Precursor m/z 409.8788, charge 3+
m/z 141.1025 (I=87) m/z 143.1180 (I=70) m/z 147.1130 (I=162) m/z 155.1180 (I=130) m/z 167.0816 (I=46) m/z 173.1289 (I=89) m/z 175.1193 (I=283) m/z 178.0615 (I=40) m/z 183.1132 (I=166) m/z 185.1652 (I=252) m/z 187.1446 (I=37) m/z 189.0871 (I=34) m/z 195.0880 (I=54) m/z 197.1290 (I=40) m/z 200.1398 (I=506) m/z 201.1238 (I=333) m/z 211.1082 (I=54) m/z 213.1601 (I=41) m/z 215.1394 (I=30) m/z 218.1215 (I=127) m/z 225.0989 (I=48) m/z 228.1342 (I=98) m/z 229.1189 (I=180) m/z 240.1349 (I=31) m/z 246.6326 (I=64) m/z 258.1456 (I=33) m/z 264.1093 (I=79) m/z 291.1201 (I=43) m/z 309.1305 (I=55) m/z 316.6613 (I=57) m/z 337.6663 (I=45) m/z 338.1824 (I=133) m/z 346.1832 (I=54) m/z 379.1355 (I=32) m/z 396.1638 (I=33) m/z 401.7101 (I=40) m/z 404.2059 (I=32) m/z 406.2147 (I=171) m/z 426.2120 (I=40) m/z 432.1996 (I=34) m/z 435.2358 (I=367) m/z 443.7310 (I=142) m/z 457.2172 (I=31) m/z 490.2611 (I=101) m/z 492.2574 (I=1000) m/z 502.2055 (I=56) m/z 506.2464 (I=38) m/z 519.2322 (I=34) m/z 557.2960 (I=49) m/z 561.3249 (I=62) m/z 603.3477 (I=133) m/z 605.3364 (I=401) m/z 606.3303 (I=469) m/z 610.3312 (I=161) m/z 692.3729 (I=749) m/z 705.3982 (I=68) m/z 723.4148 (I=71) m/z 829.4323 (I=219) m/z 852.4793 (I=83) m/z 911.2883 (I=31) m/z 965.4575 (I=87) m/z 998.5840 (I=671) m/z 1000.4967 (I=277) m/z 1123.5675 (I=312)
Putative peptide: NLNGHSIGPYR
Estimated probability: 99%
Mass error: -0.9 ppm
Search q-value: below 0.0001
Species: Mus musculus
Neutral mass: 1226.615 Da
Residues whose order the peaks leave open: none
Assignments:
m/z 141.1025 (I=87) [n/a] m/z 143.1180 (I=70) [n/a] m/z 147.1130 (I=162) [n/a] m/z 155.1180 (I=130) [n/a] m/z 167.0816 (I=46) [n/a] m/z 173.1289 (I=89) [SI-CO internal] m/z 175.1193 (I=283) [y1] m/z 178.0615 (I=40) [n/a] m/z 183.1132 (I=166) [SI-H2O internal] m/z 185.1652 (I=252) [n/a] m/z 187.1446 (I=37) [n/a] m/z 189.0871 (I=34) [n/a] m/z 195.0880 (I=54) [GH internal] m/z 197.1290 (I=40) [n/a] m/z 200.1398 (I=506) [a2] m/z 201.1238 (I=333) [SI internal] m/z 211.1082 (I=54) [b2-NH3] m/z 213.1601 (I=41) [n/a] m/z 215.1394 (I=30) [n/a] m/z 218.1215 (I=127) [y3(2+)] m/z 225.0989 (I=48) [HS internal] m/z 228.1342 (I=98) [b2] m/z 229.1189 (I=180) [n/a] m/z 240.1349 (I=31) [SIG-H2O internal] m/z 246.6326 (I=64) [y4(2+)] m/z 258.1456 (I=33) [SIG internal] m/z 264.1093 (I=79) [n/a] m/z 291.1201 (I=43) [n/a] m/z 309.1305 (I=55) [NGH internal] m/z 316.6613 (I=57) [n/a] m/z 337.6663 (I=45) [n/a] m/z 338.1824 (I=133) [y2] m/z 346.1832 (I=54) [n/a] m/z 379.1355 (I=32) [n/a] m/z 396.1638 (I=33) [NGHS internal] m/z 401.7101 (I=40) [n/a] m/z 404.2059 (I=32) [parent-NH3(3+)] m/z 406.2147 (I=171) [y7-H2O(2+)] m/z 426.2120 (I=40) [n/a] m/z 432.1996 (I=34) [n/a] m/z 435.2358 (I=367) [y3] m/z 443.7310 (I=142) [y8(2+)] m/z 457.2172 (I=31) [n/a] m/z 490.2611 (I=101) [n/a] m/z 492.2574 (I=1000) [y4] m/z 502.2055 (I=56) [n/a] m/z 506.2464 (I=38) [n/a] m/z 519.2322 (I=34) [b5-NH3] m/z 557.2960 (I=49) [y10(2+)] m/z 561.3249 (I=62) [n/a] m/z 603.3477 (I=133) [n/a] m/z 605.3364 (I=401) [y5] m/z 606.3303 (I=469) [n/a] m/z 610.3312 (I=161) [n/a] m/z 692.3729 (I=749) [y6] m/z 705.3982 (I=68) [n/a] m/z 723.4148 (I=71) [n/a] m/z 829.4323 (I=219) [y7] m/z 852.4793 (I=83) [n/a] m/z 911.2883 (I=31) [n/a] m/z 965.4575 (I=87) [n/a] m/z 998.5840 (I=671) [n/a] m/z 1000.4967 (I=277) [y9] m/z 1123.5675 (I=312) [n/a]

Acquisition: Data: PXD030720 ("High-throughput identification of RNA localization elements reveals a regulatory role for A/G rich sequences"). Species sampled: Mus musculus. Protein digestion was performed with trypsin. The spectra were recorded on Q Exactive HF. Where isotope peaks gave a fragment's charge, it was converted to its singly charged m/z.